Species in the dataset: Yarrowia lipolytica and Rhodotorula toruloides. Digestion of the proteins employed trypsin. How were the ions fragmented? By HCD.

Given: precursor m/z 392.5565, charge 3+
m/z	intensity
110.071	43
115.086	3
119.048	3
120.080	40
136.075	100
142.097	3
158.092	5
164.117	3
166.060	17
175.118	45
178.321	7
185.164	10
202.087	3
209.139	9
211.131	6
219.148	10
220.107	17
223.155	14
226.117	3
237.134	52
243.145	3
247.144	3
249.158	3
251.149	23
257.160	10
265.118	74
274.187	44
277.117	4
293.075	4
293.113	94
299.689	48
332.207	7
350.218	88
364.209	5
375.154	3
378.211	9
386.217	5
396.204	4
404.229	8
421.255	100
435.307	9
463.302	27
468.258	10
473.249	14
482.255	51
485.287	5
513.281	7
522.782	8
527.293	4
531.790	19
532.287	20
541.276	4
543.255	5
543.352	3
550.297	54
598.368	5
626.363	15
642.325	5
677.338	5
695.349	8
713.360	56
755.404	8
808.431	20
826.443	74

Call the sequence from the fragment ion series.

Since the precursor at m/z 392.5565 has charge 3+, its neutral mass is 1174.648 Da.

The y series is read from the C-terminus and starts from water plus a proton (19.018):
y1 175.118: +156.100 = R
y2 274.187: +99.069 = V
y3 421.255: +147.068 = F
y4 550.297: +129.042 = E
y5 713.360: +163.063 = Y
y6 826.443: +113.083 = L/I
Last y ion to whole peptide (MH+): 349.21 = a gap of unknown composition

b series | from N-terminus | start H+ (1.007):
b ion 350.218: +349.211 = a gap of unknown composition
b ion 463.302: +113.084 = L/I
b ion 626.363: +163.061 = Y
b ion 755.404: +129.041 = E
From the last b ion to the whole peptide (MH+, less water): 402.24 = a gap of unknown composition

Result: {349.211}LYEFVR, incomplete where a mass is shown. L stands for leucine or isoleucine, which have the same mass.

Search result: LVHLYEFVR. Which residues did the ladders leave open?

349.211 Da is LVH, whose residues add up to 349.211.
Its calculated mass is 1174.650 Da, and the precursor gives 1174.648.

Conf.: very strong
Fragment matches: 421.255 is y3; 136.075 is imm(Y); 293.113 is internal YE; 350.218 is b3; 265.118 is internal YE-CO; 826.443 is y6; 713.360 is y5; 550.297 is y4; 237.134 is internal VH; 482.255 is y7++; 175.118 is y1; 274.187 is y2; 110.071 is imm(H); 120.080 is imm(F); 463.302 is b4; 251.149 is internal HL; 532.287 is y4-H2O; 808.431 is y6-H2O; 531.790 is y8++; 626.363 is b5; 223.155 is internal HL-CO; 473.249 is y7-H2O++; 257.160 is y2-NH3; 219.148 is internal FV-CO; 185.164 is a2; 209.139 is internal VH-CO; 435.307 is a4; 378.211 is b6++; 695.349 is y5-H2O; 522.782 is y8-H2O++; 755.404 is b6; 404.229 is y3-NH3; 332.207 is b3-H2O; 513.281 is internal VHLY; 211.131 is y3++; 158.092 is y1-NH3; 543.255 is internal HLYE; 598.368 is a5; 277.117 is internal EF; 247.144 is internal FV